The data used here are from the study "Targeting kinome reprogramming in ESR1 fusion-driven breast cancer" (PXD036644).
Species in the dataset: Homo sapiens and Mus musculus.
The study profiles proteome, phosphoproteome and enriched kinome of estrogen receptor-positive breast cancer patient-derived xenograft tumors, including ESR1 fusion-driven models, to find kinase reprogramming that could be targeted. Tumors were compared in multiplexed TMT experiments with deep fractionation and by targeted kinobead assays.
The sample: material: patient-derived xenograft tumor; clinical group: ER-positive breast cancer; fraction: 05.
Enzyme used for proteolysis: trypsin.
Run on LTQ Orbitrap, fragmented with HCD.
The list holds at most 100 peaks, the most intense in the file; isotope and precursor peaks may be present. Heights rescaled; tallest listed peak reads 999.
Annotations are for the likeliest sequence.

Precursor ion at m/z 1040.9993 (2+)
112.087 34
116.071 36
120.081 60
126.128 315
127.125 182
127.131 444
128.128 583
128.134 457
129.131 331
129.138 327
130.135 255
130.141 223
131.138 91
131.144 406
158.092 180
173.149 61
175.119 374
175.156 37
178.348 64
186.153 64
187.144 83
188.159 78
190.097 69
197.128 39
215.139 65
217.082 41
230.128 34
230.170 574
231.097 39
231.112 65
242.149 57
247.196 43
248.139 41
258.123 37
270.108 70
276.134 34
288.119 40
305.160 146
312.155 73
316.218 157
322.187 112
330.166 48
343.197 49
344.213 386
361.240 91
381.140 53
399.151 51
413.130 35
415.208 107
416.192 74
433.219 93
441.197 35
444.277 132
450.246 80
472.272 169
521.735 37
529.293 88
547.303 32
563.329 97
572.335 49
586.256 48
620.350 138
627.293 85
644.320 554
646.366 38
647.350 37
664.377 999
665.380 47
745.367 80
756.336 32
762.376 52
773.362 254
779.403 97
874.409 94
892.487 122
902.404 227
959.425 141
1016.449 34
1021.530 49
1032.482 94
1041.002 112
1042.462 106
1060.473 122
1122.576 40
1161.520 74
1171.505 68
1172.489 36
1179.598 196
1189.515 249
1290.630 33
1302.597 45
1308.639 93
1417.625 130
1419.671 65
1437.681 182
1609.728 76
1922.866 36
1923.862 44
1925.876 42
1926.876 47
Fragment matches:
175.119	y1+ +R
322.187	y2+ +F
450.246	y3+ +Q
563.329	y4+ +L
664.377	y5+ +T
779.403	y6+ +D
892.487	y7+ +I
1021.530	y8+ +E
1122.576	y9+ +T
1179.598	y10+ +G
1308.639	y11+ +E
1437.681	y12+ +E
1609.728	y14+ +GD
344.213	b1+ +[TMT6plex]-N
472.272	b2+ +Q
529.293	b3+ +G
644.320	b4+ +D
773.362	b5+ +E
902.404	b6+ +E
959.425	b7+ +G
1060.473	b8+ +T
1189.515	b9+ +E
1302.597	b10+ +I
1417.625	b11+ +D
158.092	y1-NH3+
305.160	y2-NH3+
433.219	y3-NH3+
646.366	y5-H2O+
647.350	y5-NH3+
762.376	y6-NH3+
1290.630	y11-H2O+
1419.671	y12-H2O+
627.293	b4-NH3+
756.336	b5-NH3+
1171.505	b9-H2O+
1172.489	b9-NH3+
316.218	a1+
444.277	a2+
745.367	a5+
874.409	a6+
1161.520	a9+
1032.482	precursor-NH3++
1041.002	precursor++
187.144	internal TL-CO
197.128	internal TL-H2O
215.139	internal TL
217.082	internal DT
231.097	internal TE
242.149	internal LQ
248.139	internal QF-CO
270.108	internal EGT-H2O
276.134	internal QF
288.119	internal EGT
312.155	internal IDT-H2O
330.166	internal IDT
343.197	internal TLQ
112.087	imm R-NH3
120.081	imm F
230.170	whole tag
126.128	tag reporter
127.125	tag reporter
127.131	tag reporter
128.128	tag reporter
128.134	tag reporter
129.131	tag reporter
129.138	tag reporter
130.135	tag reporter
130.141	tag reporter
131.138	tag reporter
131.144	tag reporter
665.380	y5+ M+1
Peptide: [TMT6plex]-NQGDEEGTEIDTLQFR, high
PTMs: a TMT 6/10/11-plex tag on the N-terminus
Molecular formula: C84[13C]4H138N23[15N]O34
Theoretical neutral mass: 2079.9912 Da
Matched intensity: 87%
Bonds covered: 15 of 15
Protein's organism: Homo sapiens
Precursor neutral mass: 2079.984 Da
Residues the ladder does not order: none